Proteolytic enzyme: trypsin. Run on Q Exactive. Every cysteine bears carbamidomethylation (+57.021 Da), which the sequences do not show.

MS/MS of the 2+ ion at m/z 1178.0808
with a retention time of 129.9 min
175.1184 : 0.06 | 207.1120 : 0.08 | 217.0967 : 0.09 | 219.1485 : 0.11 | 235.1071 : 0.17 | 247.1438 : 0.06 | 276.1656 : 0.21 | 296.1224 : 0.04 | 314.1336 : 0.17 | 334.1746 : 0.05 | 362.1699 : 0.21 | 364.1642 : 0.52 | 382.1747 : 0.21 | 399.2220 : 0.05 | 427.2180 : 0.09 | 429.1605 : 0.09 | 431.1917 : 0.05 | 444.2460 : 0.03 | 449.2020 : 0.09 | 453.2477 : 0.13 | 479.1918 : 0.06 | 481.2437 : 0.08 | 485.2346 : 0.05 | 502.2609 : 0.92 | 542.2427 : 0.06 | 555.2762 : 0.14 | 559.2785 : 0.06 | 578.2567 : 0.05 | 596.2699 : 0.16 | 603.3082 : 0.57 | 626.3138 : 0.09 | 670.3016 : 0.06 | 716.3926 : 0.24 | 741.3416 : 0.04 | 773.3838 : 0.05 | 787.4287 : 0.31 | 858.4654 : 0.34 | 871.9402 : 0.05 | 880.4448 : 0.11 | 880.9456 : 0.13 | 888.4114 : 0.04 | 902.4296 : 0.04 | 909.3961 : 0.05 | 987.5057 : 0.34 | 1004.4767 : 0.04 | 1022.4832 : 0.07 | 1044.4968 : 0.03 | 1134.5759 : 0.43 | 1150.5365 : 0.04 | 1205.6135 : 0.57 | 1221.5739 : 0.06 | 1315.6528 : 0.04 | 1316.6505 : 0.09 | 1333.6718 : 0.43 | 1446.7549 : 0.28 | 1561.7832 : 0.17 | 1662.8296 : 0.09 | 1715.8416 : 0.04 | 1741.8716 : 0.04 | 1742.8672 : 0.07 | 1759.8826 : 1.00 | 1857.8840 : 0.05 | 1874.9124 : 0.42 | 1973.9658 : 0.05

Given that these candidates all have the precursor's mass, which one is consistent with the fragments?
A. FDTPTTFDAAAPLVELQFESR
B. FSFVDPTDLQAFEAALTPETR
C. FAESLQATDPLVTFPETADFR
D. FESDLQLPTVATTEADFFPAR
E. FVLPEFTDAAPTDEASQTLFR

B, FSFVDPTDLQAFEAALTPETR.

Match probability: 0.99
Labelled peaks:
175.1184  y1
207.1120  a2
217.0967  b2-H2O
219.1485  int FV-CO
235.1071  b2
247.1438  int FV
276.1656  y2
296.1224  int DPT-H2O
314.1336  int DPT
334.1746  int SFV
362.1699  int FVD
364.1642  b3-H2O
382.1747  b3
427.2180  int PTDL
429.1605  int DPTD
449.2020  int SFVD
453.2477  a4
481.2437  b4
485.2346  y4-NH3
502.2609  y4
555.2762  int PTDLQ
559.2785  y10-NH3^2
578.2567  b5-H2O
596.2699  b5
603.3082  y5
626.3138  int PTDLQA
716.3926  y6
787.4287  y7
858.4654  y8
880.4448  y16^2
880.9456  y16^2 M+1
909.3961  b8
987.5057  y9
1004.4767  b9-H2O
1022.4832  b9
1134.5759  y10
1150.5365  b10
1205.6135  y11
1221.5739  b11
1315.6528  y12-H2O
1316.6505  y12-NH3
1333.6718  y12
1446.7549  y13
1561.7832  y14
1662.8296  y15
1741.8716  y16-H2O
1742.8672  y16-NH3
1759.8826  y16
1857.8840  y17-NH3
1874.9124  y17
1973.9658  y18